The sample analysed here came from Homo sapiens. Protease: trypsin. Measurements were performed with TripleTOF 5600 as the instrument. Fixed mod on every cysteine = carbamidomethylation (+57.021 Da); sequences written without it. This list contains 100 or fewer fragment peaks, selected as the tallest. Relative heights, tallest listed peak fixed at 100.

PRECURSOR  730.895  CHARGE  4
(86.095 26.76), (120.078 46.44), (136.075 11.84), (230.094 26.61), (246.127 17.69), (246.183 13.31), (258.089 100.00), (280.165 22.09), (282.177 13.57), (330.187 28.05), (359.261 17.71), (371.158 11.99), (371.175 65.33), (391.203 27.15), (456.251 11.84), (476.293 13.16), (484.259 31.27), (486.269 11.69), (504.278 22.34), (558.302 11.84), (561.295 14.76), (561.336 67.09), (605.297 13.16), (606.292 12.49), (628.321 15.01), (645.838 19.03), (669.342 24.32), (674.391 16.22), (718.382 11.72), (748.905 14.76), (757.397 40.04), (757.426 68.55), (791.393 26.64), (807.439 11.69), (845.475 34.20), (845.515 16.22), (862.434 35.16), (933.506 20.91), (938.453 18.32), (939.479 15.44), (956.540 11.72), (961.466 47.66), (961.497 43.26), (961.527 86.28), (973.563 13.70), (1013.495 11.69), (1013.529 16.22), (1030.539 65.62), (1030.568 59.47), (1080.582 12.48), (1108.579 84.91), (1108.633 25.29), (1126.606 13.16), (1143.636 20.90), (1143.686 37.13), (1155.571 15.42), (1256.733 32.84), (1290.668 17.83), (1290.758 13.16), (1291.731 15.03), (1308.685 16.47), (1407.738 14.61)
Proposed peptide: GLYGIKDDVFLSVPCILGQNGISDLVK - 99%
Chemical formula: C132H214N32O40S
Theoretical neutral mass: 2919.5416 Da
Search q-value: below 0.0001
From protein: L-lactate dehydrogenase A chain (LDHA, P00338)
Precursor neutral mass: 2919.551 Da
Fragment ions: 86.10: immonium L/I, 136.08: immonium Y, 246.18: y2, 359.26: y3, 371.18: internal PCI, 391.20: b4, 484.26: internal PCIL, 486.27: b5-H2O, 504.28: b5, 645.84: b12-H2O++, 669.34: internal PCILGQ, 748.91: y14-NH3++, 757.40: y14++, 845.48: y8, 862.43: b8, 933.51: a9, 961.50: b9, 1013.53: y10-NH3, 1030.54: y10, 1108.58: b10, 1126.61: y11-NH3, 1143.64: y11, 1256.73: y12, 1290.67: b12-H2O, 1308.69: b12, 1407.74: b13